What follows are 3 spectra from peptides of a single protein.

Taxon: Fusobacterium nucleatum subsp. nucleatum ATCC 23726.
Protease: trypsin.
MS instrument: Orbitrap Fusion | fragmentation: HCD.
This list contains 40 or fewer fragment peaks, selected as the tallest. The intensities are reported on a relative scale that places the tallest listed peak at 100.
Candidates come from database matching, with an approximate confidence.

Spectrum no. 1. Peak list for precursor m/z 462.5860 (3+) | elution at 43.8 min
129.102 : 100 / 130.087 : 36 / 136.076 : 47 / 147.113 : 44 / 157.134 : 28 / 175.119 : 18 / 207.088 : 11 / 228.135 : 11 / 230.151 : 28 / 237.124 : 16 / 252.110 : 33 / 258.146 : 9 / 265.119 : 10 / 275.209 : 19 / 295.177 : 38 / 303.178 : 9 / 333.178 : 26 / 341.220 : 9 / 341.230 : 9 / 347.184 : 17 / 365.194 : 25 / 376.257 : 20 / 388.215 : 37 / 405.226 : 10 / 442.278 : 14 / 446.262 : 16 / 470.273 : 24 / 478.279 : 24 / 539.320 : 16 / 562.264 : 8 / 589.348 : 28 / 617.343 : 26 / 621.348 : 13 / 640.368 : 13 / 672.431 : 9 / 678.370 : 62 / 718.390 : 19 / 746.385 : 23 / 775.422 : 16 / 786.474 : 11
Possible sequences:
1. AIREFETYTKK	0.99
Annotated peaks:
- 129.102: y1-H2O+
- 136.076: imm(Y)
- 147.113: y1+
- 130.087: y1-NH3+
- 157.134: a2+
- 589.348: a5+
- 617.343: b5+
- 470.273: b4+
- 746.385: b6+
- 376.257: y3+
- 275.209: y2+
- 718.390: a6+
- 539.320: y4+
- 442.278: a4+
- 640.368: y5+
- 341.230: b3+
- 562.264: internal REFE
Likely interfering peptide: HNLLIGEK/2 at m/z 462.27, with b2+ 252.110, y3+ 333.178, b3+ 365.194, y4+ 446.262, b4+ 478.279, y6+ 672.431, y7+ 786.474

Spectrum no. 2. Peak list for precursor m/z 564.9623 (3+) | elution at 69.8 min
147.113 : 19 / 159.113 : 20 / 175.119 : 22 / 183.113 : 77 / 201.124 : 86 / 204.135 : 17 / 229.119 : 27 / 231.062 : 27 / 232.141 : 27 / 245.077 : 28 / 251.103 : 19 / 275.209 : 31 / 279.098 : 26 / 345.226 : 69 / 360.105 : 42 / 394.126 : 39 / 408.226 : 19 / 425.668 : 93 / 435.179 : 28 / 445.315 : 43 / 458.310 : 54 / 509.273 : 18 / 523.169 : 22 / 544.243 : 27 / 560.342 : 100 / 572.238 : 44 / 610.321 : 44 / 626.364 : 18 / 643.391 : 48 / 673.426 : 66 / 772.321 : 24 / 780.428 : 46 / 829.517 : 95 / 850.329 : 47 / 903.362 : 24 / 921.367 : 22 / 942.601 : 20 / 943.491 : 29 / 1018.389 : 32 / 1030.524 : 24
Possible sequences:
1. EVYDDEIGVIDGIKK	0.99
Annotated peaks:
- 560.342: y5+
- 829.517: y8+
- 201.124: a2+
- 673.426: y6+
- 445.315: y4+
- 360.105: internal DDE
- 394.126: internal YDD
- 275.209: y2+
- 229.119: b2+
- 523.169: internal YDDE
- 942.601: y9+
- 147.113: y1+

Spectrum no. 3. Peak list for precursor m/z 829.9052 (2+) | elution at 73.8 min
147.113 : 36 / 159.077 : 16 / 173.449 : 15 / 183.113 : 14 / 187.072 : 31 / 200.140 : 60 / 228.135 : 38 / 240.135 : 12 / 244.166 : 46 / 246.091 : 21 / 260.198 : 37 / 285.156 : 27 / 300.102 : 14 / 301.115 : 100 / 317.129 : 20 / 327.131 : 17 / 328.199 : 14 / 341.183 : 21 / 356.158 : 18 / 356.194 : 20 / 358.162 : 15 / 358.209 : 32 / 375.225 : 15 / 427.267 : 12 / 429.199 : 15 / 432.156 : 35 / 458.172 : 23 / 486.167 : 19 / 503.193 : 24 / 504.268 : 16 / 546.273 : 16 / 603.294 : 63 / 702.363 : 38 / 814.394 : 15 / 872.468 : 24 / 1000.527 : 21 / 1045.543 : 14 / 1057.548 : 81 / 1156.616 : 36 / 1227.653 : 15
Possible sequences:
1. DANMAVGGAGIVGGMNPK	0.99
Annotated peaks:
- 301.115: b3+
- 1057.548: y12+
- 603.294: y6+
- 244.166: y2+
- 702.363: y7+
- 147.113: y1+
- 1156.616: y13+
- 432.156: b4+
- 358.209: y3+
- 187.072: b2+
- 872.468: y9+
- 503.193: b5+
- 341.183: y3-NH3+
- 246.091: internal NM
- 1000.527: y11+
- 317.129: internal ANM
- 486.167: b5-NH3+
- 546.273: y5+
- 159.077: a2+
- 1227.653: y14+
Likely interfering peptide: NLGAEKDELAIEDLK/2 at m/z 829.43, with b2+ 228.135, y2+ 260.198, b3+ 285.156, b4+ 356.194, y3+ 375.225, y4+ 504.268, y9+ 1045.543

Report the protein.
Glutaconyl-CoA decarboxylase subunit alpha (gcdA, D5RC23).

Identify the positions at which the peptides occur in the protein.
DANMAVGGAGIVGGMNPK (209-226), EVYDDEIGVIDGIKK (265-279), AIREFETYTKK (574-584).

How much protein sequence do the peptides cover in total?
8% (44 of 584 residues).